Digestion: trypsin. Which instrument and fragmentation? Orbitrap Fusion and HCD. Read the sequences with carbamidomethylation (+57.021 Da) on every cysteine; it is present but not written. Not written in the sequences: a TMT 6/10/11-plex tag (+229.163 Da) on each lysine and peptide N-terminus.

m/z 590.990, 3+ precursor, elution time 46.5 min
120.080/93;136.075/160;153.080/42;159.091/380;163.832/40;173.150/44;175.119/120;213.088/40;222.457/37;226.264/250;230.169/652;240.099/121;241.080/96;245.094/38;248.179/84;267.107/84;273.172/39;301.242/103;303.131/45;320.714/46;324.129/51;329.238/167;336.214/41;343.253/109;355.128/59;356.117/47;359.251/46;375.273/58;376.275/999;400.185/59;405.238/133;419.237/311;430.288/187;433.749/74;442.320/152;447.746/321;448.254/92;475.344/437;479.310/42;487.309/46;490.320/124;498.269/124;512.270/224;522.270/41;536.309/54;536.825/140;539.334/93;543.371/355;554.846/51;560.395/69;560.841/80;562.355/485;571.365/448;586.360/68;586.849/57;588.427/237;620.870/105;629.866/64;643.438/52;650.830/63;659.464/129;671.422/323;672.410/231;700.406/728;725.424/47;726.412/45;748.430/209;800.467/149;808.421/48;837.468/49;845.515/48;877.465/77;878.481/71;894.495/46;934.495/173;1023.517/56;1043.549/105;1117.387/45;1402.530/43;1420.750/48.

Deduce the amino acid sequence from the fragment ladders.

The precursor's neutral mass is 1769.948 Da, given m/z 590.990 and charge 3+.

y series from the C-terminal end, starting value H2O + H+ (19.018):
y1 376.275: +357.257 = K(+229.16)
y2 562.355: +186.080 = W
y3 748.430: +186.075 = W
y4 877.465: +129.035 = E
y5 934.495: +57.030 = G
MH+ minus the last y ion: 836.46 = an unread stretch

b-ion ladder, read starting at the N-terminus, from a single proton (1.007):
b1 329.238: +328.231 = V with the terminal +229.16
b2 442.320: +113.082 = L/I
b3 571.365: +129.045 = E
b4 700.406: +129.041 = E
b5 837.468: +137.062 = H
b6 894.495: +57.027 = G

The matched sequence, VLEEHGEWWK, has a theoretical mass of 1769.951 Da. The ladders do not distinguish L from I.

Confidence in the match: 0.99
Fragment matches: Imm-W (159.091); cleaved tag (230.169); int EH (267.107); y(2)-NH3²⁺ (273.172); a(1) (301.242); int EHG (324.129); b(1) (329.238); y(1)-NH3 (359.251); y(1) (376.275); b(5)²⁺ (419.237); b(2) (442.320); b(6)²⁺ (447.746); b(7)²⁺ (512.270); a(3) (543.371); y(2) (562.355); b(3) (571.365); a(4) (672.410); b(4) (700.406); y(3) (748.430); b(5) (837.468); y(4) (877.465); b(6) (894.495); y(5) (934.495); b(7) (1023.517)